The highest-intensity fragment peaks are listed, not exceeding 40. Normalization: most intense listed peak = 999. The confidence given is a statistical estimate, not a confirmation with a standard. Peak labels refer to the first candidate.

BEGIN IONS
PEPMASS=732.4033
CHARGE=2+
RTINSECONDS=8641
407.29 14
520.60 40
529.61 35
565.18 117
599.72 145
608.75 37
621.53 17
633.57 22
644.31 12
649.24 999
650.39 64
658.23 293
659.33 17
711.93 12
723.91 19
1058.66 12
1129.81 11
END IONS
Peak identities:
407.29,y4
Assignment: [+229.1629]-TALVDAASVASVM (prob. 0.60) / something unlisted (prob. 0.40)

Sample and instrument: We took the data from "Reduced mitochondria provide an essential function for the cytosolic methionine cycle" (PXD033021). Source organism: Paratrimastix pyriformis. Sample conditions: material: cells; tmt channels: differential centrifugation subcellular fractions (LOPIT). The enzyme used for digestion was trypsin. The instrument was Orbitrap Fusion, and the fragmentation method was CID. Low-resolution MS/MS; allow 0.5 m/z on fragment masses.